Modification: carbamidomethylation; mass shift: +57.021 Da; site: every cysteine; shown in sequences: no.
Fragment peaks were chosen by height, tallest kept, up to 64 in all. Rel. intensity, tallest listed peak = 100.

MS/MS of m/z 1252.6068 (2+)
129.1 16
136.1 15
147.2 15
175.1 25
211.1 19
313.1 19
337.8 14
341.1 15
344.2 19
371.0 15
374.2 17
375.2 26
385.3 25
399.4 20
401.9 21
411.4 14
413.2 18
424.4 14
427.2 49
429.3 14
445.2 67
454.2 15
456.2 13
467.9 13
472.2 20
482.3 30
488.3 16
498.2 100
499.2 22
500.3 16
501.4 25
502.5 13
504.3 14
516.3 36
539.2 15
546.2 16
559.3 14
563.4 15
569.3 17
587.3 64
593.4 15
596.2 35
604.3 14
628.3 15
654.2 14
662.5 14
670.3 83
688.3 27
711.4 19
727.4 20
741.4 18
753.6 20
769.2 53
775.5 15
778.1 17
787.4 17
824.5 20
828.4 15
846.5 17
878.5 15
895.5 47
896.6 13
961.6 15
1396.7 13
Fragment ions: 147.2 = y1; 482.3 = y4; 596.2 = y5; 711.4 = y6; 824.5 = y7; 895.5 = y8; 1396.7 = y13; 344.2 = b3; 445.2 = b4; 516.3 = b5; 587.3 = b6; 688.3 = b7; 787.4 = b8; 129.1 = y1-H2O; 878.5 = y8-NH3; 211.1 = b2-H2O; 427.2 = b4-H2O; 498.2 = b5-H2O; 569.3 = b6-H2O; 670.3 = b7-H2O; 488.3 = a5; 559.3 = a6; 136.1 = imm. Y; 499.2 = b5-H2O isotope; 896.6 = y8 isotope
Leading candidate: [Acetyl]-VSDTAATVTGYADTTIALDNSTFK
Confidence: fairly high, 90%
Modifications: acetylation on the N-terminus | Error: +1.0 ppm | Cleavages seen: 13 of 23 | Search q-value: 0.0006 | Residues the ladder does not order: V1-D3, T9-Y11, A12-I16, S21-F23

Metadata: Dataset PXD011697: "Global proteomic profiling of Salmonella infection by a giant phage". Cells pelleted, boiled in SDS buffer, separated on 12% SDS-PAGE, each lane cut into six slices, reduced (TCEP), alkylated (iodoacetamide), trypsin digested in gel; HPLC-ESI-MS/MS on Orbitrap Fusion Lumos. Recorded for this sample: organism: Salmonella enterica serovar Typhimurium; material: cells; medium: M9CA medium with glucose. Peptides were generated by digestion with trypsin. These spectra were measured on Orbitrap Fusion Lumos. Fragment masses are of low resolution, good to about 0.5 m/z.